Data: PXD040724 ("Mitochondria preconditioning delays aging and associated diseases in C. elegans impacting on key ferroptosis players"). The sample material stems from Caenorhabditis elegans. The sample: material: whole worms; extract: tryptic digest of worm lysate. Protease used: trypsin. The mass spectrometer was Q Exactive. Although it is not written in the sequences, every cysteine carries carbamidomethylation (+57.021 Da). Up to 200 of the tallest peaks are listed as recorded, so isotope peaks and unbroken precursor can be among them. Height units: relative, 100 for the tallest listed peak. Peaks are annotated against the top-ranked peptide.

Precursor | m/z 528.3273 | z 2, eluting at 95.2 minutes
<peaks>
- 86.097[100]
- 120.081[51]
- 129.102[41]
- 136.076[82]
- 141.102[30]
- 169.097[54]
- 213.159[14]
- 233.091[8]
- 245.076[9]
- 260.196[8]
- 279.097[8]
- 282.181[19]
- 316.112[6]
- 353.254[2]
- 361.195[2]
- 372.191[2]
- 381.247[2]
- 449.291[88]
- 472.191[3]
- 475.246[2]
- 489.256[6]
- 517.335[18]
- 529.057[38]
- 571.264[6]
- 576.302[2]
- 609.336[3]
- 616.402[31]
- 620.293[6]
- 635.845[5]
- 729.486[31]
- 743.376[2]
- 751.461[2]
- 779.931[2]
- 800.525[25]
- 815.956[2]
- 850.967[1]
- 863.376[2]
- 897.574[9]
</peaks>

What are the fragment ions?
260.196 [y2 +IK] | 517.335 [y5 +GSL] | 616.402 [y6 +V] | 729.486 [y7 +I] | 800.525 [y8 +A] | 897.574 [y9 +P] | 449.291 [y9++] | 129.102 [y1-H2O] | 141.102 [int. AP-CO] | 169.097 [int. AP] | 213.159 [int. IV] | 282.181 [int. PAI] | 381.247 [int. PAIV] | 86.097 [L/I immonium]

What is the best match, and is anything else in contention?
SAPAIVGSLIK
Posterior probability: 0.99